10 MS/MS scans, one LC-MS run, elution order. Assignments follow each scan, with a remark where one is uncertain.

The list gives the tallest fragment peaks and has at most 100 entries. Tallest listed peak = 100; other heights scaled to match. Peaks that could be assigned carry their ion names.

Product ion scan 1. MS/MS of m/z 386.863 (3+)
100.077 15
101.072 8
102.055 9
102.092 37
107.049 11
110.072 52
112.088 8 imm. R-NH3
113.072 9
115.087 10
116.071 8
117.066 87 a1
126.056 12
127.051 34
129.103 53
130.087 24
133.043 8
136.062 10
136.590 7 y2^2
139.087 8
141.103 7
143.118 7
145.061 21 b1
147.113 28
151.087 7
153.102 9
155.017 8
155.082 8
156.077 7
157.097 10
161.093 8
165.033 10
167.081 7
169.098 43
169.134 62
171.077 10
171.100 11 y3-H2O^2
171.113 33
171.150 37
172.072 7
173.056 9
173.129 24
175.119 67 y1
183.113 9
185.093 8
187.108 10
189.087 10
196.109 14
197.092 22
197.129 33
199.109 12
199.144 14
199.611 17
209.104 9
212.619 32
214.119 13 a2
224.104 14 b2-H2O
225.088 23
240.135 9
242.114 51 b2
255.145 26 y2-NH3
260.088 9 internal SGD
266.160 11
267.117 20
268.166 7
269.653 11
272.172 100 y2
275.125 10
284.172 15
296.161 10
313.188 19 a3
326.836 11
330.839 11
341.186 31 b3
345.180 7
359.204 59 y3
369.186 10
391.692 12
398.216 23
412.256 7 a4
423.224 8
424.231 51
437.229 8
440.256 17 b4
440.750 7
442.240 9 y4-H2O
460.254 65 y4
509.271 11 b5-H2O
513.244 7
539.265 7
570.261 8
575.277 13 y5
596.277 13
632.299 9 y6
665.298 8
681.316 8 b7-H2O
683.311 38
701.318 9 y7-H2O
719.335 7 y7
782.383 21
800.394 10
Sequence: [Carbamidomethyl]-SPVVSGDTSPR, very likely
PTMs: carbamidomethylation on the N-terminus
Source protein: Microtubule-associated protein tau (MAPT, P10636)

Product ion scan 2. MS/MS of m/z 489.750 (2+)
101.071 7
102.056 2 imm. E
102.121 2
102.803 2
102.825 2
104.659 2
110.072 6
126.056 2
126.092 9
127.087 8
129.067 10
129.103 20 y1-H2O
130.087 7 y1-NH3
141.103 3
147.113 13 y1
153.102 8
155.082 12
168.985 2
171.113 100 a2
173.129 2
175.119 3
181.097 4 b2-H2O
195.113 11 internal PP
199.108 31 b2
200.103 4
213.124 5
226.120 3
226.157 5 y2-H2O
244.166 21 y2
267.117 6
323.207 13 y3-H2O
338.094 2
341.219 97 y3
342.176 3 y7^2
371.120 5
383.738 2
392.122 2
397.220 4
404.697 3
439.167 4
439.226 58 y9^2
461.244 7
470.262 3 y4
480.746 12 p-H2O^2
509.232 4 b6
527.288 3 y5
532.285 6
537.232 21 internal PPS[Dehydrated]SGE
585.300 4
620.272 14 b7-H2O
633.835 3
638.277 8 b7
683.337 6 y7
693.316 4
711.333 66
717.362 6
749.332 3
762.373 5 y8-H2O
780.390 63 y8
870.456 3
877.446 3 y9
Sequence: TPPS[Dehydrated]SGEPPK, toss-up; or TPPSS[Dehydrated]GEPPK, toss-up
Source protein: Microtubule-associated protein tau (MAPT, P10636)

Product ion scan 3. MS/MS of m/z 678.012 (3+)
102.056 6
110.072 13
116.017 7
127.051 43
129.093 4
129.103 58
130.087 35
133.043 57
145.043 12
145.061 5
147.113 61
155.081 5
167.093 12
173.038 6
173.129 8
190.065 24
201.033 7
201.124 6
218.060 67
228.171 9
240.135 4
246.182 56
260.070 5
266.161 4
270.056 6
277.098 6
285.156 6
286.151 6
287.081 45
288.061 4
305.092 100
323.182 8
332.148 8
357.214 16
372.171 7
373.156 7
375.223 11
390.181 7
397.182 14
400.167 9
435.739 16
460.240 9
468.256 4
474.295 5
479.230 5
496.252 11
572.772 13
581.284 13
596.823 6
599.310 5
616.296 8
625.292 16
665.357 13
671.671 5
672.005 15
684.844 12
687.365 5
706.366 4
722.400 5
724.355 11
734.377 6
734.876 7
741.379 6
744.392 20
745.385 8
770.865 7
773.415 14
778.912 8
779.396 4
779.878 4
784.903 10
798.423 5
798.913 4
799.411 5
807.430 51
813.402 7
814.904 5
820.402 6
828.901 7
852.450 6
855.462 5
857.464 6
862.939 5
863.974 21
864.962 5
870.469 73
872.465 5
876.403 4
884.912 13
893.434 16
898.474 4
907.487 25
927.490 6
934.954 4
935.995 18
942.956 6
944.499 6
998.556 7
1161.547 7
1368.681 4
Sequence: not identified

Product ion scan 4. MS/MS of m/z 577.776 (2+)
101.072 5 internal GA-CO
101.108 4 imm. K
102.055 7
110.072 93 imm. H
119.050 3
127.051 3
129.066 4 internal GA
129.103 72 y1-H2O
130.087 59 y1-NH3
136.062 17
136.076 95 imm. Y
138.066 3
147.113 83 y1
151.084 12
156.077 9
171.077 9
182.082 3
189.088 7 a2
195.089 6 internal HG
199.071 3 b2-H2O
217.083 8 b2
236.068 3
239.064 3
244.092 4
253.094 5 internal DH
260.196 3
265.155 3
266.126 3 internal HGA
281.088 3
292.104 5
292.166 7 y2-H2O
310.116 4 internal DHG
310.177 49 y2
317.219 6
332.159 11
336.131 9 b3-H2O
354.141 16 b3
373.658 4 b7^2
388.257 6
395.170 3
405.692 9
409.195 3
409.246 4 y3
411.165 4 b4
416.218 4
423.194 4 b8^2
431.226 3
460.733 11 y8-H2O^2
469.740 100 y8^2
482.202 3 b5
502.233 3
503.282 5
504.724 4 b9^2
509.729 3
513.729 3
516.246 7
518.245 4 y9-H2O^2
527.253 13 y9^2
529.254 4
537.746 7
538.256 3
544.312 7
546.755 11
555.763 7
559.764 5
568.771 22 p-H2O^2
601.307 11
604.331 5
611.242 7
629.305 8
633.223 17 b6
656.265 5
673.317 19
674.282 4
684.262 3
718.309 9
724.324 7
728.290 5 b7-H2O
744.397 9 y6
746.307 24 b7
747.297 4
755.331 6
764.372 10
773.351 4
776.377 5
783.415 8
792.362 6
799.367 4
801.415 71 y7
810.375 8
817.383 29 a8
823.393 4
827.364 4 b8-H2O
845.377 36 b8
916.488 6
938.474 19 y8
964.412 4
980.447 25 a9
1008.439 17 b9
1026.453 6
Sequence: TDHGAEIVYK + a sodium ion in place of a proton (+21.982 Da) (site open), very likely
Source protein: Microtubule-associated protein tau (MAPT, P10636)

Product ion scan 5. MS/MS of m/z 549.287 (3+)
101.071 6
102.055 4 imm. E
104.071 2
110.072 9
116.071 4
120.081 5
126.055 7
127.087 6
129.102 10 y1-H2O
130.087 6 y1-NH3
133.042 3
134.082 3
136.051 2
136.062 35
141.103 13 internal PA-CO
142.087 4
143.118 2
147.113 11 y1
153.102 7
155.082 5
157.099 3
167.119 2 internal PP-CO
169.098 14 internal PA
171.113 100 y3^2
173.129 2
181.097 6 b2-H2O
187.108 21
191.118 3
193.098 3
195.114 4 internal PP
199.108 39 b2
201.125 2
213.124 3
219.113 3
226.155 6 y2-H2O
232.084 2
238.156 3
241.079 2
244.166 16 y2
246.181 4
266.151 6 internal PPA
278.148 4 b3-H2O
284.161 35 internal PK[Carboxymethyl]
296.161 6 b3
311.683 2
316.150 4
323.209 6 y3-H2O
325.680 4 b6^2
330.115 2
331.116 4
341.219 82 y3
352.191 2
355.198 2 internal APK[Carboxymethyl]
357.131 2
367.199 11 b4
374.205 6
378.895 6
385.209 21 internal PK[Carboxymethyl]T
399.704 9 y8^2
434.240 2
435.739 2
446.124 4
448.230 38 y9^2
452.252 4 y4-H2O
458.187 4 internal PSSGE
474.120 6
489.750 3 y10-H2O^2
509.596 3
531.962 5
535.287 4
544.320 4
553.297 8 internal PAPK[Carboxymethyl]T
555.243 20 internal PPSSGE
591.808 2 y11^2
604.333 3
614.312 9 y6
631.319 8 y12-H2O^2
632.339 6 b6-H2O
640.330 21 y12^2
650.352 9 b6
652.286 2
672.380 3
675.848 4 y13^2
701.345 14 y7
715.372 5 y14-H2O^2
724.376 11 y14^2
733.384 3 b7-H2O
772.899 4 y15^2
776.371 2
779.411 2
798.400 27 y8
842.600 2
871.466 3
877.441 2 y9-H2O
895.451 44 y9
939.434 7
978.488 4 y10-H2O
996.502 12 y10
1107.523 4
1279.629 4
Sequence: TPPAPK[Carboxymethyl]TPPSSGEPPK, likely

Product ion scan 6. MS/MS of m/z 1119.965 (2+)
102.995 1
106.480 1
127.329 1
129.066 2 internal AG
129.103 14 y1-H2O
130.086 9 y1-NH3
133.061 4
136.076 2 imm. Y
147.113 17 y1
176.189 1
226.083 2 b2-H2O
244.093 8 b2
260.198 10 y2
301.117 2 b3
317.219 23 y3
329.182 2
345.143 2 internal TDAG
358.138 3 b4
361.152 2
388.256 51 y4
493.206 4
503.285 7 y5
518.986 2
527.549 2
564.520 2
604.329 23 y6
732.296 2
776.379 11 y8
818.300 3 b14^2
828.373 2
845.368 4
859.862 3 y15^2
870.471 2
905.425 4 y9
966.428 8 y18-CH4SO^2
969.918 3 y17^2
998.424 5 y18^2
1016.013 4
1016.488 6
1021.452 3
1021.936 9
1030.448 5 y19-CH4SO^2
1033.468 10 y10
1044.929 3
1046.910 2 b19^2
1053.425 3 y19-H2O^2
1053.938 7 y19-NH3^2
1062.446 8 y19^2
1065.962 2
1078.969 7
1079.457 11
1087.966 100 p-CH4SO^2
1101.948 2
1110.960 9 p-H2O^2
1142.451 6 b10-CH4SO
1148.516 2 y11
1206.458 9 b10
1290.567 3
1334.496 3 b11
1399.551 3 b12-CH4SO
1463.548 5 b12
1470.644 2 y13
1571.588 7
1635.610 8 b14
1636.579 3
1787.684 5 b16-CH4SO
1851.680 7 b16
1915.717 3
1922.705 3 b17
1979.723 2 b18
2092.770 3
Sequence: DQGGYTM[Oxidation]H[Carbamidomethyl]QDQEGDTDAGLK, likely

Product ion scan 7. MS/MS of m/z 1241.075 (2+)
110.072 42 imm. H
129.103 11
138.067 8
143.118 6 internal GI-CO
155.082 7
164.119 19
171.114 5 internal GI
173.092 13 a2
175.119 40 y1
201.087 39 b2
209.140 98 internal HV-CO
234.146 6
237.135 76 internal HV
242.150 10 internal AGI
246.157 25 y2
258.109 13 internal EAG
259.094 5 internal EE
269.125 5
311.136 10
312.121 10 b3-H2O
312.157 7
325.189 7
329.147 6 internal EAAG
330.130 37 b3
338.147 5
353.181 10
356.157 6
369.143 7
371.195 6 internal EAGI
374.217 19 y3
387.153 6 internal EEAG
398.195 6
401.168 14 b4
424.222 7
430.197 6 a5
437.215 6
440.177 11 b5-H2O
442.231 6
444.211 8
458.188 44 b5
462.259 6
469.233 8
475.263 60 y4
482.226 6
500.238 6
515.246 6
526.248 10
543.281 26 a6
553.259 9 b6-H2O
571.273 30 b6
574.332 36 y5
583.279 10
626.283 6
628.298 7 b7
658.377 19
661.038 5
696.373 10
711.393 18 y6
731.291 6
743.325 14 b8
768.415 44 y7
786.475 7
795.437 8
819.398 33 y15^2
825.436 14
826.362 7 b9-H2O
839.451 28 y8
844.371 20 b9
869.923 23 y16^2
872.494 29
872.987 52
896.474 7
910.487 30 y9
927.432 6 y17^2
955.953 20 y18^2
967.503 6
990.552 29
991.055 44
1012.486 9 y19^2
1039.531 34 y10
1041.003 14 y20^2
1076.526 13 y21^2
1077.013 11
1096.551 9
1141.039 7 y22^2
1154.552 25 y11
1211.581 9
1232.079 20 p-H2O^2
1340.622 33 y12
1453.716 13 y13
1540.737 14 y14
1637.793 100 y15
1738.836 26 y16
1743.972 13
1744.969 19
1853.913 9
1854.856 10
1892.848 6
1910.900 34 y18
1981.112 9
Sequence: AEEAGIGDTPSLE[Carbamidomethyl]DEAAGHVTQAR, long shot; or AEEAGIGDTPSLED[Carbamidomethyl]EAAGHVTQAR, long shot

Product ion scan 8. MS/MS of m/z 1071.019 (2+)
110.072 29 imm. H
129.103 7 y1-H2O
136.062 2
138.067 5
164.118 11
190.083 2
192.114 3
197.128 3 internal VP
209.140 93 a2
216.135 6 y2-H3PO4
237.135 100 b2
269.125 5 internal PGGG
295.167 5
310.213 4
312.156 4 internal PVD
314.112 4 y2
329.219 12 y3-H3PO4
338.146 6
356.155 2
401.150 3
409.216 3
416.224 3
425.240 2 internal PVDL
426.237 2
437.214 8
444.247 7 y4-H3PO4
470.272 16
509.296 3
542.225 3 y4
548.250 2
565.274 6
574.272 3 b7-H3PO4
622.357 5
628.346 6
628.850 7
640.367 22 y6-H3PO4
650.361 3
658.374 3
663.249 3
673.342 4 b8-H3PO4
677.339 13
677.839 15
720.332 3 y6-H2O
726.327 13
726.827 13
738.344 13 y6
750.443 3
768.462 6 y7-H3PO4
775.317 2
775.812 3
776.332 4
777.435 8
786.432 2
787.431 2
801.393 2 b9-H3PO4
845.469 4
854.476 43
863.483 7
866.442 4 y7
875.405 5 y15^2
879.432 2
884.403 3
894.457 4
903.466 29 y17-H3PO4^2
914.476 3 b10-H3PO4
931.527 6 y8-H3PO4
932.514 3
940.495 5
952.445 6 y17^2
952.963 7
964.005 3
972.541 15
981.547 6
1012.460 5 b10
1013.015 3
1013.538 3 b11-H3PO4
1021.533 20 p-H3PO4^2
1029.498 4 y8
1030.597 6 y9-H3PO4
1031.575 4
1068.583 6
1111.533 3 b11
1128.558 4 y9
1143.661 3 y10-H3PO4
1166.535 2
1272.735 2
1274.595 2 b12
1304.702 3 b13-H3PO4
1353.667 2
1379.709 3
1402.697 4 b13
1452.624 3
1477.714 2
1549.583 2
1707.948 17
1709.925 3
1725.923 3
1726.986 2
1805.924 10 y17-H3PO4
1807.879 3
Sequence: HVPGGGS[Phospho]VQIVYKPVDLS[Phospho]K via the M+1 peak, near certain
PTMs: phosphorylation on S7 and phosphorylation on S18
Source protein: Microtubule-associated protein tau (MAPT, P10636)

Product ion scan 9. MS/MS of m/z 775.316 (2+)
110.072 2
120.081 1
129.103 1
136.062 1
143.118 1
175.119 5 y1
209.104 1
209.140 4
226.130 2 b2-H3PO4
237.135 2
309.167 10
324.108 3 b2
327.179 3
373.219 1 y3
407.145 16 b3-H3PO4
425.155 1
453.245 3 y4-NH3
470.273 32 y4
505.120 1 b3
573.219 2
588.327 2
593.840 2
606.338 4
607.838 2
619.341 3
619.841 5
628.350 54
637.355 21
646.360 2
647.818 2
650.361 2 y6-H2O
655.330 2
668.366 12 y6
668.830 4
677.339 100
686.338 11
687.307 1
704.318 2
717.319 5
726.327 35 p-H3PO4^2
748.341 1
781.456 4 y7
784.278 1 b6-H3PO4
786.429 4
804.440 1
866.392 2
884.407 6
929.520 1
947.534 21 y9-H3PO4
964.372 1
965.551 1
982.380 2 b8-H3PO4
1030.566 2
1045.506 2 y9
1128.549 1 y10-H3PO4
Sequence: S[Phospho]RT[Phospho]PS[Phospho]LPTPPTR, likely; or S[Phospho]RT[Phospho]PSLPT[Phospho]PPTR, long shot
Source protein: Microtubule-associated protein tau (MAPT, P10636)

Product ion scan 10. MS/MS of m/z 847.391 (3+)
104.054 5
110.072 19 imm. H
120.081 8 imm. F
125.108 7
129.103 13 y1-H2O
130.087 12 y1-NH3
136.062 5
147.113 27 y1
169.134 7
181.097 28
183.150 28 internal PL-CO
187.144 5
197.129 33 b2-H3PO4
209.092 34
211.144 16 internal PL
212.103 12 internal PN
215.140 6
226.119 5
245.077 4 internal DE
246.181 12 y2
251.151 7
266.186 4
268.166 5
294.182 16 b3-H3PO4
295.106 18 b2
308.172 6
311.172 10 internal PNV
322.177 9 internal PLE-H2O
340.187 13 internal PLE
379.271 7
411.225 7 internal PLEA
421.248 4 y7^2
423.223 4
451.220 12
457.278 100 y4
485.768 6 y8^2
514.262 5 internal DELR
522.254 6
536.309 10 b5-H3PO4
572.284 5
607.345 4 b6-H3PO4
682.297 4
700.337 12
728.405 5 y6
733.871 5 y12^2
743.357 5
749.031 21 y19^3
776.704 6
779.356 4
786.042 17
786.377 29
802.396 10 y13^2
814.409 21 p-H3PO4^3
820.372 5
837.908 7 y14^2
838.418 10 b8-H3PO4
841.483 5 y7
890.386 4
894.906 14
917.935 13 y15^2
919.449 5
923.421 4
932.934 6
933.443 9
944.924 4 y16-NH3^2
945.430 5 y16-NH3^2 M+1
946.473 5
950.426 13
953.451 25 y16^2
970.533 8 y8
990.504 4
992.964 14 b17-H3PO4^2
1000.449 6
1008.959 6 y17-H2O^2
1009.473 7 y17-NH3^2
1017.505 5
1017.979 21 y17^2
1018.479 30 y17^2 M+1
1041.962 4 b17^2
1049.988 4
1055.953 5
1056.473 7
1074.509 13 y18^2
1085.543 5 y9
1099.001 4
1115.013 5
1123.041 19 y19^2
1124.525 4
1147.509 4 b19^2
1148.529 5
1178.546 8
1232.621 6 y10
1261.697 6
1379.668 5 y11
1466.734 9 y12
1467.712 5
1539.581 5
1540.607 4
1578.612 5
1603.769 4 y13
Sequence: LT[Phospho]PLEAC[Carbamidomethyl]AHSFFDELRDPNVK via the M+1 peak, near certain
PTMs: phosphorylation on T2 and carbamidomethylation on C7
Source protein: Glycogen synthase kinase-3 beta (GSK3B, P49841)

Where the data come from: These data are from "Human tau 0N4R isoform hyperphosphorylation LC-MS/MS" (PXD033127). The sample analysed here came from Homo sapiens. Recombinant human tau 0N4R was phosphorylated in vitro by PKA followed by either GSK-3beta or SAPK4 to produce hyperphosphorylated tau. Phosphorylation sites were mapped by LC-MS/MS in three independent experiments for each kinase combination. Recorded for this sample: material: recombinant tau 0N4R protein; genotype: wild type tau; treatment: PKA then GSK-3beta phosphorylation. The protein sample was treated with trypsin for digestion. Instrument = Q Exactive.